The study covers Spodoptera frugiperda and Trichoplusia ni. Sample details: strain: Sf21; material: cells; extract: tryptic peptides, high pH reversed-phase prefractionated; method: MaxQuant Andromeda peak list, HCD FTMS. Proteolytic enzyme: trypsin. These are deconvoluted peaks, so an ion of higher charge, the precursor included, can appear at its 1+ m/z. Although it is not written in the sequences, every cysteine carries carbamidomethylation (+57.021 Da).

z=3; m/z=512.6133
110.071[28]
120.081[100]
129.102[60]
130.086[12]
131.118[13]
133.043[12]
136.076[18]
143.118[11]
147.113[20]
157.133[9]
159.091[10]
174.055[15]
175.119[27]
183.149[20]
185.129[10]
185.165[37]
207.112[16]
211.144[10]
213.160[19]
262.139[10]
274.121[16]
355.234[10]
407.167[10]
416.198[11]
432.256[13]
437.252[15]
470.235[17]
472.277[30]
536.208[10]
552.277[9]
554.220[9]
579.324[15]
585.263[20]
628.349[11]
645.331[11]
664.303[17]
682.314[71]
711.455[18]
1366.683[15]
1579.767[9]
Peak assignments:
- y1 +K, 147.113
- y3²⁺ +HE, 207.112
- y4 +G, 470.235
- y5 +N[Deamidated], 585.263
- y6 +P, 682.314
- b2 +VL, 213.160
- b4 +AA, 355.234
- b6 +IC, 628.349
- y1-H2O, 129.102
- y1-NH3, 130.086
- y6-H2O, 664.303
- a2, 185.165
- internal-PN[Deamidated]GH, 407.167
- internal-AAIC, 416.198
- internal-PN[Deamidated]GHE, 536.208
- immonium H, 110.071
- immonium C(cam), 133.043
Leading candidate: VLAAICLIPN[Deamidated]GHEK 99%
Formula: C68H114N18O20S | Theoretical neutral mass: 1534.8177 Da | Precursor error: +0.2 ppm | Matched intensity: 48% | Observed mass: 1534.818 Da